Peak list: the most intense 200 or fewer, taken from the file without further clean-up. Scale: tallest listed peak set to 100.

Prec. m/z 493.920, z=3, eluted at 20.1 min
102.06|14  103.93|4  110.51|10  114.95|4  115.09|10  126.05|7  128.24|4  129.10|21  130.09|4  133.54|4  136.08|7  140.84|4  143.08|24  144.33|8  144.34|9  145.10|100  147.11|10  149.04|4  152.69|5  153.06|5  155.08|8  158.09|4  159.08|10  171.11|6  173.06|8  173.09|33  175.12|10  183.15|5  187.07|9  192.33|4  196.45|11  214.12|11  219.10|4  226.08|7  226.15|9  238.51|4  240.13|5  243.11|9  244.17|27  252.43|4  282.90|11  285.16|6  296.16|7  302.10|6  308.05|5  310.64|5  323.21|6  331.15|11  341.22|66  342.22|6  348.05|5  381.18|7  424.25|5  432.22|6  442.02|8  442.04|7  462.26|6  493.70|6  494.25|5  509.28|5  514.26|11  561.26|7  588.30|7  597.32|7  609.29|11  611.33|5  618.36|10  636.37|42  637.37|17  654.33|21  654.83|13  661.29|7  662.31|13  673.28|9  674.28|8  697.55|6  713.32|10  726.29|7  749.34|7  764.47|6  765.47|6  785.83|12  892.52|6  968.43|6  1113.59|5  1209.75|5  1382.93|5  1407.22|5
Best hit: TADGENQKPPTPPK, 0.99
Modifications: none
Chemical formula: C63H102N18O23
Explained intensity: 55%
Bond coverage: 7 of 13
Protein match: MICAL-like 1a (micall1a, A0A671XRK6)
Protein's organism: Sparus aurata
Measured neutral mass: 1478.738 Da
Order taken from the database: T1-A2, D3-N6, P9-T11
Peaks accounted for:
102.06 → Imm-E
129.10 → y1-H2O
130.09 → y1-NH3
145.10 → a2
147.11 → y1
155.08 → b2-H2O
159.08 → int AD-CO
171.11 → y3++
173.06 → int DG
173.09 → b2
187.07 → int AD
226.15 → y2-H2O
243.11 → int NQ
244.17 → y2
296.16 → int PPT
302.10 → int DGE
323.21 → y3-H2O
341.22 → y3
342.22 → y3 13C
424.25 → y4-H2O
561.26 → b11-H2O++
588.30 → y11-NH3++
618.36 → y6-H2O
636.37 → y6
637.37 → y6 13C
654.33 → y12++
654.83 → y12++ 13C
764.47 → y7
765.47 → y7 13C
892.52 → y8

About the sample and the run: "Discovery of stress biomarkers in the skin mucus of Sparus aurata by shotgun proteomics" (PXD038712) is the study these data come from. Organism(s): Sparus aurata. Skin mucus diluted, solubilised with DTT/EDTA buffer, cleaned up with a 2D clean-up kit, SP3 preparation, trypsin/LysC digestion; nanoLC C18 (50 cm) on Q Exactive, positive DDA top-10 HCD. Recorded for this sample: material: skin mucus; treatment: hypoxia. Protein digestion was performed with trypsin. Instrument = Q Exactive.